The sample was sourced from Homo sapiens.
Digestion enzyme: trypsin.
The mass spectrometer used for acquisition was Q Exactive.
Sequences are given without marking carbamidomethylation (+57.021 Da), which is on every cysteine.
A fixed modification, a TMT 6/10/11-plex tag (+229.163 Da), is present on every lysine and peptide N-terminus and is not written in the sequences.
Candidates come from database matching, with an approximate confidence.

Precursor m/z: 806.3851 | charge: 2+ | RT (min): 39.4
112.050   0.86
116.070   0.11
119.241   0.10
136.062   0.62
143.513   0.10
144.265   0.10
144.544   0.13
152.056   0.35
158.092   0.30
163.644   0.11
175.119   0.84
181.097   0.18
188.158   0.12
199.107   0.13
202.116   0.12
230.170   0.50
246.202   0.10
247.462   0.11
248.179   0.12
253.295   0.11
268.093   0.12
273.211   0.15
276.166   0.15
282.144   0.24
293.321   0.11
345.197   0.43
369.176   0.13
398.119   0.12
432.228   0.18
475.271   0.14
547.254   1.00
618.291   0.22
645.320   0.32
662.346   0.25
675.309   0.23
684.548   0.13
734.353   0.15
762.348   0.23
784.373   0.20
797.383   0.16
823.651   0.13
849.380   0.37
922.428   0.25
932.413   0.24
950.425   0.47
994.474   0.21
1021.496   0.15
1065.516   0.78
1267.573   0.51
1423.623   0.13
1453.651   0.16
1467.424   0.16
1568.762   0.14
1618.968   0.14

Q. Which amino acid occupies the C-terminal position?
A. Arginine, written R.

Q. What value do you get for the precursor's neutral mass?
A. The calculation (m/z − 1.00728) × 2 returns 1610.756 Da.

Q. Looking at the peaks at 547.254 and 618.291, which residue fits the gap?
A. The residue matching the gap of 71.037 is alanine (A), residue mass 71.037.

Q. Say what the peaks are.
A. y1 = 175.119 | y2 = 276.166 | y6 = 662.346 | y10 = 994.474 | y11 = 1065.516 | y13 = 1267.573 | b1 = 345.197 | b2 = 432.228 | b3 = 547.254 | b4 = 618.291 | b5 = 675.309 | b6 = 762.348 | b7 = 849.380 | b8 = 950.425 | y1-17 = 158.092 | y6-17 = 645.320 | b8-18 = 932.413 | a6 = 734.353 | a8 = 922.428 | prec-18^2 = 797.383 | int TP-18 = 181.097 | int TP = 199.107 | whole tag = 230.170

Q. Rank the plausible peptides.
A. DSDAGSSTPTTSTR
Conf.: firm

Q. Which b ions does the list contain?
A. b1, b2, b3, b4, b5, b6, b7 and b8.

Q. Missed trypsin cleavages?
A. Count: 0.